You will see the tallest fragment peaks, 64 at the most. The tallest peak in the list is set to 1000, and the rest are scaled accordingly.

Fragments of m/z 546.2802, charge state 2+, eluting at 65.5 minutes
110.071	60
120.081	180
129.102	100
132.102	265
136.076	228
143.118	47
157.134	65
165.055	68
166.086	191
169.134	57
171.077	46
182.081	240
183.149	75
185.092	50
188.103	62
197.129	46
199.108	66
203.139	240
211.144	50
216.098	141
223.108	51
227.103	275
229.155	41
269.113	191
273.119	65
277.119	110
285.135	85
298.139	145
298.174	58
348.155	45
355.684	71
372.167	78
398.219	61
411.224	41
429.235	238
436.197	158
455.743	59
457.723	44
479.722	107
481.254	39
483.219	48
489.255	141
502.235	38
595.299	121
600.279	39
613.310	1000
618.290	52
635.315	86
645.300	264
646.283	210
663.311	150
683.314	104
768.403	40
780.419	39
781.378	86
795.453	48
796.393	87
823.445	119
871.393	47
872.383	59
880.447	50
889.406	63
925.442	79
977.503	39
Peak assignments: y1 at 182.081, y2 at 269.113, b2 at 285.135, b3 at 398.219, b5 at 613.310, b6++ at 355.684, b7 at 823.445, b8++ at 455.743, b4-H2O at 481.254, b5-H2O at 595.299, a7 at 795.453, internal PLS at 298.174, Imm-H at 110.071, Imm-F at 120.081, Imm-Y at 136.076
Best hit: HFITNPLSY
Confidence: 0.99
Modifications: none | Error: +1.0 ppm | Explained intensity: 35% | Protein: Cytochrome P450 7A1 (CYP7A1, P22680) | Observed mass: 1090.546 Da

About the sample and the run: Taxonomy: Homo sapiens. Enzyme: none (no digestion step). How were the spectra acquired? On Orbitrap Fusion Lumos, using HCD.